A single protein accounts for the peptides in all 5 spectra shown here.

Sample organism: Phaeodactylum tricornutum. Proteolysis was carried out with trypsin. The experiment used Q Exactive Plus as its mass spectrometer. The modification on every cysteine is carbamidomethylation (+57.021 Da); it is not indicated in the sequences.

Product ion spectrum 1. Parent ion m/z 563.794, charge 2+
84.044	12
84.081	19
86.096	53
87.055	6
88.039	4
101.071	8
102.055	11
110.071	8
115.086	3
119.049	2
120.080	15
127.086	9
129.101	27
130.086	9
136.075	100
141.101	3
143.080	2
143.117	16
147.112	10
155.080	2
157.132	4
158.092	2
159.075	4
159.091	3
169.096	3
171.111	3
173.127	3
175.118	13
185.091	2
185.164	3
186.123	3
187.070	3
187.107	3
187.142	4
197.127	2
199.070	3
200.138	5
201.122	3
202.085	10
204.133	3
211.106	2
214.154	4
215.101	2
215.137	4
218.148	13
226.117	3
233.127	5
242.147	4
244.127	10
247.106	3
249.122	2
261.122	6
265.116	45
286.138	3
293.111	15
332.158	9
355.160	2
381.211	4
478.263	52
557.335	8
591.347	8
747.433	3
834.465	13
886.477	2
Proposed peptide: YESGVIPYAK - 99%
Annotation:
84.044: immonium E-18
84.081: immonium K-17
86.096: immonium L/I
102.055: immonium E
129.101: y1-18
130.086: y1-17
136.075: immonium Y
147.112: y1
200.138: y2-18
201.122: y2-17
218.148: y2
226.117: internal SGV-18
233.127: internal PY-28
244.127: internal SGV
261.122: internal PY
265.116: a2
293.111: b2
332.158: internal PYA
381.211: y3
478.263: y4
591.347: y5
747.433: y7
834.465: y8

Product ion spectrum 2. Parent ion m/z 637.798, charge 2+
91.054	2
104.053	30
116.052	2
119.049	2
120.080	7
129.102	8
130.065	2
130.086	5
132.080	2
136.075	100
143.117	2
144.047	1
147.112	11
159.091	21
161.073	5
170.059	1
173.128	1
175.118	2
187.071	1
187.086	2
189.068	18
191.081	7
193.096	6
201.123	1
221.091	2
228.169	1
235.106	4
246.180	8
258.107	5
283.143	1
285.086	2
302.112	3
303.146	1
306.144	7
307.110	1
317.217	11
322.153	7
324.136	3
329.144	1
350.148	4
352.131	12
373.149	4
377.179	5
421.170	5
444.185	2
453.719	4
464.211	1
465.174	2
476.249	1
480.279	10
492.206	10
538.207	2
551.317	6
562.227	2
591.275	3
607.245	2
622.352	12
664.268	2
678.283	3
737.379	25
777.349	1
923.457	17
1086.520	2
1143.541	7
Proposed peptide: MGYWDAAYAVK - 99%
Annotation:
104.053: immonium M
129.102: y1-18
130.086: y1-17
136.075: immonium Y
147.112: y1
159.091: immonium W
161.073: a2
187.071: internal DA
189.068: b2
193.096: internal GY-28
221.091: internal GY
228.169: y2-18
235.106: internal AY
246.180: y2
258.107: internal DAA
302.112: internal WD
306.144: internal AAY
317.217: y3
322.153: internal YW-28
324.136: a3
350.148: internal YW
352.131: b3
373.149: internal WDA
377.179: internal AAYA
421.170: internal DAAY
444.185: internal WDAA
453.719: y8-17^2
465.174: internal YWD
480.279: y4
538.207: b4
551.317: y5
622.352: y6
737.379: y7
923.457: y8
1086.520: y9
1143.541: y10

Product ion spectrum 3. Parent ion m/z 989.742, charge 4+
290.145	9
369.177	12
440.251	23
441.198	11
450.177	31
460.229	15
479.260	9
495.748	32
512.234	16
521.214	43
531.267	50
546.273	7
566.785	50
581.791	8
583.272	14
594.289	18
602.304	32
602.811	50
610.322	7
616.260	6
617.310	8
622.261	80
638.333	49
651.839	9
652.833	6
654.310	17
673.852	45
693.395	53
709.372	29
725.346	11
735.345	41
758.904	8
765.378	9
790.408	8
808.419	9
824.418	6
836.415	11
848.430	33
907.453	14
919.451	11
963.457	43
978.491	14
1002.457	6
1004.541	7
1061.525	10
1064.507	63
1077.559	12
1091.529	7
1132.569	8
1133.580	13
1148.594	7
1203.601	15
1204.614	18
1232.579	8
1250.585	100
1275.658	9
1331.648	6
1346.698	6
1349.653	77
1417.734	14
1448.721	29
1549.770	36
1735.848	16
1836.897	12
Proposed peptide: ITPQPGVDPVEAAAAVAGESSTATWTVVWTDLLTACDR - 99%
Annotation:
290.145: y2
369.177: internal PGVD
440.251: b4
441.198: internal DPVE
450.177: y3
479.260: internal PQPGV
521.214: y4
594.289: internal PQPGVD
622.261: y5
693.395: b7
735.345: y6
790.408: b8-18
808.419: b8
848.430: y7
963.457: y8
1004.541: b10
1064.507: y9
1133.580: b11
1204.614: b12
1232.579: y10-18
1250.585: y10
1275.658: b13
1331.648: y11-18
1346.698: b14
1349.653: y11
1417.734: b15
1448.721: y12
1549.770: y13
1735.848: y14
1836.897: y15

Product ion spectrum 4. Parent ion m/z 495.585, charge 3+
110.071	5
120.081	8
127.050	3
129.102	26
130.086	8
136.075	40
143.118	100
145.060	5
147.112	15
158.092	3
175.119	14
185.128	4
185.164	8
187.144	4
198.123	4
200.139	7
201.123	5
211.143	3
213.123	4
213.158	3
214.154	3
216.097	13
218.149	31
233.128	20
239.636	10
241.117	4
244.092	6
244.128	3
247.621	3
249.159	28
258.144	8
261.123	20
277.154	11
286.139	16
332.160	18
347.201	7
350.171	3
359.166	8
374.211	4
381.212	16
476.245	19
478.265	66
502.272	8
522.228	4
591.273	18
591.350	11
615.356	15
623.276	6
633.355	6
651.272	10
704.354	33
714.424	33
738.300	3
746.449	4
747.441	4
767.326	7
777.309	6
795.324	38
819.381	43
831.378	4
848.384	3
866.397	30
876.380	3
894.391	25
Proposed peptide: SDRYESGVIPYAK - 99%
Annotation:
129.102: y1-18
130.086: y1-17
136.075: immonium Y
147.112: y1
200.139: y2-18
201.123: y2-17
218.149: y2
239.636: y4^2
244.128: internal SGV
332.160: internal PYA
359.166: b3
381.212: y3
478.265: y4
522.228: b4
591.350: y5
623.276: a5
651.272: b5
738.300: b6
747.441: y7
767.326: a7
777.309: b7-18
795.324: b7
866.397: a8
876.380: b8-18
894.391: b8

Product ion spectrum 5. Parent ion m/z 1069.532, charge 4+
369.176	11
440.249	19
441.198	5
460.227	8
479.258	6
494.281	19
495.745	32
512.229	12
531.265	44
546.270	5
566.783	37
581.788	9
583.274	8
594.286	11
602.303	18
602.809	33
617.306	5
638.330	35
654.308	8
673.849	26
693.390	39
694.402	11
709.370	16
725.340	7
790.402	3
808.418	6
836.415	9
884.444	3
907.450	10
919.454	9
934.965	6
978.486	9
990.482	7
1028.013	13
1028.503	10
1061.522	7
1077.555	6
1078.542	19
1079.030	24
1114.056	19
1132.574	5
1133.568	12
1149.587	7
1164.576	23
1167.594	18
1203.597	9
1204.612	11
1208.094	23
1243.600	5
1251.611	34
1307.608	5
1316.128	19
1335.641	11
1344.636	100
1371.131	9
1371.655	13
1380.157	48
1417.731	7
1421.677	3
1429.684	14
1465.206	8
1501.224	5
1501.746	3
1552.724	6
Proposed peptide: ITPQPGVDPVEAAAAVAGESSTATWTVVWTDLLTACDRYR - 99%
Annotation:
369.176: internal PGVD
440.249: b4
441.198: internal DPVE
479.258: internal PQPGV
494.281: y3
594.286: internal PQPGVD
693.390: b7
790.402: b8-18
808.418: b8
884.444: y14^2
934.965: y15^2
1028.013: y16^2
1078.542: y17^2
1114.056: y18^2
1133.568: b11
1149.587: y9-18
1164.576: y19^2
1167.594: y9
1204.612: b12
1208.094: y20^2
1251.611: y21^2
1307.608: y22-17^2
1316.128: y22^2
1335.641: y23-18^2
1344.636: y23^2
1371.131: y24-18^2
1371.655: y24-17^2
1380.157: y24^2
1417.731: b15
1429.684: y25^2
1465.206: y26^2
1552.724: y12-17

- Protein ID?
  Ribulose bisphosphate carboxylase large chain (rbcL, Q9TK52).

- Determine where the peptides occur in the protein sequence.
  SDRYESGVIPYAK (13-25), YESGVIPYAK (16-25), MGYWDAAYAVK (26-36), ITPQPGVDPVEAAAAVAGESSTATWTVVWTDLLTACDR (46-83), ITPQPGVDPVEAAAAVAGESSTATWTVVWTDLLTACDRYR (46-85).

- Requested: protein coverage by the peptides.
  64 of 490 residues (13%).